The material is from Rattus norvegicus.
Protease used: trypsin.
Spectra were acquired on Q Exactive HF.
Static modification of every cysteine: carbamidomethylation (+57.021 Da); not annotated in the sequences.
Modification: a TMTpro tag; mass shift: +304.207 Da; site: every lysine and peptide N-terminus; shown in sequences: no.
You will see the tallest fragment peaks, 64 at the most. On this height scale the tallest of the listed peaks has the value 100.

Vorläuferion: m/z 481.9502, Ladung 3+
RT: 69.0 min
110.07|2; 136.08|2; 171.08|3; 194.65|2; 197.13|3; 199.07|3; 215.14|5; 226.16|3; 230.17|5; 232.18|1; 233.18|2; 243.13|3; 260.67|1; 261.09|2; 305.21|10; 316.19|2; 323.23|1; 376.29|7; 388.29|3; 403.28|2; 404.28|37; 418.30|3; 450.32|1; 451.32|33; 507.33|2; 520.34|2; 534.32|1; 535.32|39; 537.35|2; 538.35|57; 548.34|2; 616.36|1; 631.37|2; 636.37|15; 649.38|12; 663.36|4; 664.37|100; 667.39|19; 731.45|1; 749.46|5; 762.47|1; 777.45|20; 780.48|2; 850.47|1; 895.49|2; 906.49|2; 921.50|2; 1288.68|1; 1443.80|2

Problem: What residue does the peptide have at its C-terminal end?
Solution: Lysine (K).

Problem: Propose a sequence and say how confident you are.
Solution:
  VMELESK (0.99)

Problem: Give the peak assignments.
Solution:
451.32 → y1 +K
226.16 → y1^2
538.35 → y2 +S
667.39 → y3 +E
780.48 → y4 +L
404.28 → b1 +V
535.32 → b2 +M
664.37 → b3 +E
777.45 → b4 +L
906.49 → b5 +E
520.34 → y2-18
260.67 → y2-18^2
649.38 → y3-18
762.47 → y4-18
376.29 → a1
507.33 → a2
636.37 → a3
749.46 → a4
215.14 → internal-EL-28
243.13 → internal-EL
261.09 → internal-ME
305.21 → tag ion